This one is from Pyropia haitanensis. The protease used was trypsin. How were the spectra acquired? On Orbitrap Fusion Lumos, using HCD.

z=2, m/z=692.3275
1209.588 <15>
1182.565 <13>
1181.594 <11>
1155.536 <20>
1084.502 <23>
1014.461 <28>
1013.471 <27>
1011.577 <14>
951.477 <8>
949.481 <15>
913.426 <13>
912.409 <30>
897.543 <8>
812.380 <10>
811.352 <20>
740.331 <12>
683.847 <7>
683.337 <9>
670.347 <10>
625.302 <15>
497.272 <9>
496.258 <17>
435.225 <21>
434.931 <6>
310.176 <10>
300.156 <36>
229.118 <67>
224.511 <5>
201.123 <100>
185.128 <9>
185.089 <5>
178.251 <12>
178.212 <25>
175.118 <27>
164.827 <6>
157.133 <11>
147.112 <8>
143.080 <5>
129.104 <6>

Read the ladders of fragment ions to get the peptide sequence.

The precursor at m/z 692.3275 with charge 2+ has a neutral mass of 1382.640 Da.

Series: y; read from: C-terminus; start: water plus a proton (19.018):
y1 147.112: +128.094 = K
y2 310.176: +163.064 = Y
y3 496.258: +186.082 = W
y4 625.302: +129.044 = E
y5 740.331: +115.029 = D
y6 811.352: +71.021 = A
y7 912.409: +101.057 = T
y8 1013.471: +101.062 = T
y9 1084.502: +71.031 = A
y10 1155.536: +71.034 = A
Interval from the last y ion to the full peptide (MH+): 228.11 = maybe D + L/I, or E + V, or M + P; order not shown

Series: b; read from: N-terminus; start: a proton (1.007):
b2 229.118: +228.111 = maybe D + L/I, or E + V, or M + P; order not shown
b3 300.156: +71.038 = A

Partial sequence: [228.111]AATTADEWYK.

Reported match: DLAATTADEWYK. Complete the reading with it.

228.111: DL, 228.111 by calculation
Peptide mass: 1382.635 Da (calculated).

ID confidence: 0.99
Explained peaks: 147.112 [y1]; 310.176 [y2]; 496.258 [y3]; 625.302 [y4]; 740.331 [y5]; 811.352 [y6]; 912.409 [y7]; 1013.471 [y8]; 1084.502 [y9]; 1155.536 [y10]; 229.118 [b2]; 300.156 [b3]; 129.104 [y1-H2O]; 201.123 [a2]; 143.080 [int(AA)]; 157.133 [int(LA-CO)]; 185.128 [int(LA)]